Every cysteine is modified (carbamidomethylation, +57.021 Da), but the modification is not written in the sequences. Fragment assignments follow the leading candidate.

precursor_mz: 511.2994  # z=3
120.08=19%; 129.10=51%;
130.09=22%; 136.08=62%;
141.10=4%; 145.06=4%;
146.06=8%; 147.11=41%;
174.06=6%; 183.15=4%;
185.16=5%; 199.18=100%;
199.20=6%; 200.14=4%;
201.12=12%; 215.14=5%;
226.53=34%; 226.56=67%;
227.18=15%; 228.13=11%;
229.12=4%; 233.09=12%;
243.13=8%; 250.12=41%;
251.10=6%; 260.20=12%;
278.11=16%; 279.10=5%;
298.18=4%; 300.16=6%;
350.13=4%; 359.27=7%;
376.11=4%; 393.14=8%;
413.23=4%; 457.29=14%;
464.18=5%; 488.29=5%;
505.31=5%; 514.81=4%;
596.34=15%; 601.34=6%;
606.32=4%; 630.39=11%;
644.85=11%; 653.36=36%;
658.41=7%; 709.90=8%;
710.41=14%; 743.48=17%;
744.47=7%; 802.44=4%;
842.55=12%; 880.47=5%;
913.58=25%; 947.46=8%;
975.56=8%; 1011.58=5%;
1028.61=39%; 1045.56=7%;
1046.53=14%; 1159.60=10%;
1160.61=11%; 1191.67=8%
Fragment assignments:
147.11,y(1)
260.20,y(2)
359.27,y(3)
630.39,y(5)
743.48,y(6)
842.55,y(7)
913.58,y(8)
457.29,y(8) 2+
1028.61,y(9)
514.81,y(9) 2+
1191.67,y(10)
596.34,y(10) 2+
653.36,y(11) 2+
227.18,b(2)
129.10,y(1)-H2O
130.09,y(1)-NH3
1011.58,y(9)-NH3
644.85,y(11)-NH3 2+
199.18,a(2)
228.13,int. IN
250.12,int. NY-CO
278.11,int. NY
279.10,int. YD
350.13,int. YDA
393.14,int. NYD
464.18,int. NYDA
136.08,imm Y
ID: IINYDAVIRDVLK (confidence 0.99)
Precursor mass error: -0.4 ppm; Matched intensity: 64%; Backbone bonds with an ion: 10 of 12; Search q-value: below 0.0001; Source protein: ABC-type dipeptide transport system, periplasmic component (Ferpe_2007, H9UEW1); Protein positions: 380-392; Cleavage: one end was not made by the enzyme; Stretches of unproven order: R9-D10

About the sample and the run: Sample: Fervidobacterium pennivorans DSM 9078. Recorded for this sample: strain: DSM 9078; genome: CP003260. Proteins were subjected to digestion with trypsin. Data acquired on Orbitrap Exploris 480.